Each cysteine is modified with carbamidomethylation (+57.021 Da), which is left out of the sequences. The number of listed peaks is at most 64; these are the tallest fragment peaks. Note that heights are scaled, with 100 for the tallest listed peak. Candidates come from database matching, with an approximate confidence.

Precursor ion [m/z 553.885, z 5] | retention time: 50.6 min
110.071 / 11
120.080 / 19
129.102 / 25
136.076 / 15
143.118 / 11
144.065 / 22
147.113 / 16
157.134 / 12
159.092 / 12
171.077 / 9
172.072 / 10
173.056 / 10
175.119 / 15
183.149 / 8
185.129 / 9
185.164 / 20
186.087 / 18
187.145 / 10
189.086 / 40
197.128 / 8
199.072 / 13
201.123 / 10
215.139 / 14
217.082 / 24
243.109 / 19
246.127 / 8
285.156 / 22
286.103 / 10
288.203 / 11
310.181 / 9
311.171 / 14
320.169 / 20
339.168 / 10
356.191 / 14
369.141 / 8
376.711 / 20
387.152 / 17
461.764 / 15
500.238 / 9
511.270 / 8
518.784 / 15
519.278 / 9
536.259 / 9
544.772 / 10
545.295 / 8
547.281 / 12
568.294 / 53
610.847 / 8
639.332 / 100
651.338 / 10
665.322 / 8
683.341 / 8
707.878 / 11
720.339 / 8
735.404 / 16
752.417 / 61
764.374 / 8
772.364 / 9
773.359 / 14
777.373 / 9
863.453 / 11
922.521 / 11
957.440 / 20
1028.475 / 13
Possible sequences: {"DTSTIGQERVDSANALANGLIAGGHAAR": "highly likely, 90%"}
Chemical formula: C113H189N39O42; Calculated monoisotopic mass: 2764.3852 Da; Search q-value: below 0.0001; Observed mass: 2764.389 Da; Residues the ladder does not order: D1-T2, S3-A15, L16-A17, G19-L20, G24-A27
Peak assignments:
mz,ion
639.332,y7
752.417,y8
568.294,y6
189.086,a2
217.082,b2
285.156,internal NGL
320.169,y7²⁺
376.711,y8²⁺
243.109,internal ANG
186.087,internal GQ
387.152,b4-H2O
175.119,y1
461.764,y10²⁺
518.784,y11²⁺
356.191,internal LANG
773.359,b15²⁺
215.139,internal TI
199.072,b2-H2O
157.134,internal AL-CO
922.521,y10
110.071,H immonium
187.145,internal TI-CO
172.072,internal NG
286.103,b3-H2O
500.238,b5-H2O
185.129,internal AL
197.128,internal TI-H2O
511.270,y5
610.847,y13²⁺

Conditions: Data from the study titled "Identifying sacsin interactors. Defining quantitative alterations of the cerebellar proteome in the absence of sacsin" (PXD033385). The study covers Homo sapiens and Mus musculus. Experimental condition: strain: C57BL/6; material: cerebellum; genotype: wild type; extract: whole tissue lysate (8 M urea); method: Orbitrap Exploris 480. Protease used: trypsin. Spectra were acquired by HCD fragmentation.